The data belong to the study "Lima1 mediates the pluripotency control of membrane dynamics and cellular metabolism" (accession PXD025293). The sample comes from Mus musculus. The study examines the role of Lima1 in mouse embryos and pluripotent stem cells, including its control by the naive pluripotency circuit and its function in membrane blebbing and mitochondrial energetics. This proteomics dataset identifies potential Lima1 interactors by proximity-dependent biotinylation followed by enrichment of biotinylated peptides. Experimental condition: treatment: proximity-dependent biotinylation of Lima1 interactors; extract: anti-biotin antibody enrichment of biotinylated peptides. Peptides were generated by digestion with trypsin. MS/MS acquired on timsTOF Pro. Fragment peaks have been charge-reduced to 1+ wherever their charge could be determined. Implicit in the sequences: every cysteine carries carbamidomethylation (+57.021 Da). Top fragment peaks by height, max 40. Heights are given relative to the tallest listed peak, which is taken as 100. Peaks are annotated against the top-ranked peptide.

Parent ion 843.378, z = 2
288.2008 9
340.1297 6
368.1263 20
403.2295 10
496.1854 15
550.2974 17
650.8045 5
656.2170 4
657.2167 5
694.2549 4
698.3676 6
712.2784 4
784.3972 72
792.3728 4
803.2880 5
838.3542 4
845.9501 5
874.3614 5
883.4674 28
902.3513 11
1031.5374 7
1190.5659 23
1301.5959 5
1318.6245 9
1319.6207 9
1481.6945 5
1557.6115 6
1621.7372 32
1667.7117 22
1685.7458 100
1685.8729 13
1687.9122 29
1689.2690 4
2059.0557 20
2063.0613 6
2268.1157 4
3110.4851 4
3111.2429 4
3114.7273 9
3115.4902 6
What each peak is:
* 288.2008 = y2
* 403.2295 = y3
* 550.2974 = y4
* 784.3972 = y6
* 883.4674 = y7
* 1190.5659 = y9
* 1318.6245 = y10
* 1481.6945 = y11
* 368.1263 = b3
* 496.1854 = b4
* 656.2170 = b5
* 803.2880 = b6
* 902.3513 = b7
* 1301.5959 = y10-NH3
* 650.8045 = y10-H2O++
* 838.3542 = b7-CH4SO
* 340.1297 = a3
* 874.3614 = a7
* 1685.7458 = p
* 1319.6207 = y10 M+1
Match: M(ox)GYQCFVSFFDLR (confidence 99%)
Theoretical neutral mass: 1684.7378 Da | Backbone bonds with an ion: 9 of 12 | Order not fixed by the main ion series: M1-G2, S8-F9, L12-R13